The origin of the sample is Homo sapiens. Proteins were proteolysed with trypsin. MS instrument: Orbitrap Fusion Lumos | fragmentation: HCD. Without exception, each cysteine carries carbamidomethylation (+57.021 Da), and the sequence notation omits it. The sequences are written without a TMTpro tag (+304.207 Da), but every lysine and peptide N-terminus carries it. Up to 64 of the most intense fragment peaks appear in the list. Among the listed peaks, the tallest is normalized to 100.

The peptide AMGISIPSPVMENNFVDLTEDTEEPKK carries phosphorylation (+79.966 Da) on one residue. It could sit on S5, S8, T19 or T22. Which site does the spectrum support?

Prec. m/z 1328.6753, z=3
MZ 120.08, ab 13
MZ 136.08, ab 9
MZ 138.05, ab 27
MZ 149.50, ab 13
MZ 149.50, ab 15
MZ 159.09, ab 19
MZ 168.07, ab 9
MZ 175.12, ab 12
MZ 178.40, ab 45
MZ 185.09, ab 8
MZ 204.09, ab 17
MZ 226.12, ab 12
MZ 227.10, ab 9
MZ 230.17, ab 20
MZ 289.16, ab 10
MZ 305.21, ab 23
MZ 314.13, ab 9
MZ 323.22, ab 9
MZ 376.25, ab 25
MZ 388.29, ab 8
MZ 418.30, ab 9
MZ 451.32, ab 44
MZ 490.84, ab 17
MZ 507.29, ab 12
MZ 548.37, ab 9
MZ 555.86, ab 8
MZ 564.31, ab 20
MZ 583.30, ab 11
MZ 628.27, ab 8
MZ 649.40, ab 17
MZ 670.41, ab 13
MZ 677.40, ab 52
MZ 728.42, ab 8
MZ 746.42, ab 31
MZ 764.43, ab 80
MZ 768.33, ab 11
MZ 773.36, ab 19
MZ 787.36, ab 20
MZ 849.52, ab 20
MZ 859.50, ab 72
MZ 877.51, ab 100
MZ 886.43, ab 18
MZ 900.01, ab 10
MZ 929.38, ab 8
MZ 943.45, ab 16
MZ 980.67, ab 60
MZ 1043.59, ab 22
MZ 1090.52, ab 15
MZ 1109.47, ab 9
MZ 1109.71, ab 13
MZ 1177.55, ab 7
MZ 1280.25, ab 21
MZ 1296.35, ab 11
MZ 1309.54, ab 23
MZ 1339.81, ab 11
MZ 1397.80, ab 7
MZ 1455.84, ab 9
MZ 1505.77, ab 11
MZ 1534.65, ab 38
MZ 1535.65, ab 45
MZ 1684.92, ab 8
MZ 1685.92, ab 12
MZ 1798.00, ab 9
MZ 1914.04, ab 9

What is seen for b5 at 764.43 and b6 at 877.51 fits S8 and does not fit S5. A modification at S8 accounts for y9 at 1684.92 and y10 at 1798.00, whereas one at T19 does not. Checked against y6²⁺ at 670.41, y6 at 1339.81 and y10 at 1798.00: S8 fits, no fit for T22. Site: S8. Peptide: AMGISIPS(+79.97)PVMENNFVDLTEDTEEPKK.

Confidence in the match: 99%
Fragment matches: 451.32 -> y1, 980.67 -> y3, 490.84 -> y3²⁺, 1109.71 -> y4, 1339.81 -> y6, 670.41 -> y6²⁺, 1684.92 -> y9, 1798.00 -> y10, 376.25 -> b1, 507.29 -> b2, 564.31 -> b3, 677.40 -> b4, 764.43 -> b5, 877.51 -> b6, 746.42 -> b5-H2O, 859.50 -> b6-H2O, 1043.59 -> b8-H3PO4, 649.40 -> a4, 849.52 -> a6, 227.10 -> int EP, 120.08 -> immonium F, 305.21 -> intact tag, 1685.92 -> y9 iso1